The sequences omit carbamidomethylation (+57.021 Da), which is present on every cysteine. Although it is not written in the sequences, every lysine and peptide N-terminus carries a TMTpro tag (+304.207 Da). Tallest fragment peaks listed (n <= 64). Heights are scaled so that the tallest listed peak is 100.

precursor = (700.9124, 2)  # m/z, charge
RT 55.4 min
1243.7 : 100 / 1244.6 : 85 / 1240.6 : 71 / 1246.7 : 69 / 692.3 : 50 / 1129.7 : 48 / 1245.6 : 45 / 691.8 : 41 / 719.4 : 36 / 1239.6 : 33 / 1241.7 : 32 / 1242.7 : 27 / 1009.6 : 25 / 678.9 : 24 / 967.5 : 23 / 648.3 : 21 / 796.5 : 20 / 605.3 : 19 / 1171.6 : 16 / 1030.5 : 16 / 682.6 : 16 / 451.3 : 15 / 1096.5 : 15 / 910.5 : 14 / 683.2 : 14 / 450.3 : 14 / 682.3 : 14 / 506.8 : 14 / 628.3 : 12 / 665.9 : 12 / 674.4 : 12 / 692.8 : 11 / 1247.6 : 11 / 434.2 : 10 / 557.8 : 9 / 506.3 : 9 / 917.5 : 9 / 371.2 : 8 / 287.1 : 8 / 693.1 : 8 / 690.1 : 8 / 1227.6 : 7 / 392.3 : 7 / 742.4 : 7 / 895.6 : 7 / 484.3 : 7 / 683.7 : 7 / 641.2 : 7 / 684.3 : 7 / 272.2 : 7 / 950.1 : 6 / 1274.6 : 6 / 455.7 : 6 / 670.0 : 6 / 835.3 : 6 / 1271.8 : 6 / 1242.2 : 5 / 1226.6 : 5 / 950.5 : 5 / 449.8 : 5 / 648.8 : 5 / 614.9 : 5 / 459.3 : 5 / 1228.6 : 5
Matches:
1) SNVNPTLVPR	high, 99%
Mods: only the fixed ones
Calculated monoisotopic mass: 1399.8108 Da
Error: -0.4 ppm
Share of listed intensity explained: 24%
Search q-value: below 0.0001
Protein: ATP-dependent Clp protease ATP-binding subunit ClpX (clpX, A0A291Q880)
Position in protein: 406-415
Protein's organism: Streptomyces formicae
Order not shown by the fragments: P5-T6
Fragment annotation:
272.2  y2
371.2  y3
392.3  b1
484.3  y4
506.3  b2
605.3  b3
682.3  y6
692.3  prec-H2O++
719.4  b4
796.5  y7
895.6  y8
917.5  b6
1009.6  y9
1030.5  b7
1129.7  b8
1226.6  b9

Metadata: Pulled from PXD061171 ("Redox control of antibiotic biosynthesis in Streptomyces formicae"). Derived from Streptomyces formicae. Sample details: material: whole-cell biomass; medium: SFM agar; time: 5 days growth. Peptides were generated by digestion with trypsin. Spectra were recorded on Orbitrap Eclipse using CID fragmentation. MS2 resolution: low (0.5 m/z tolerance).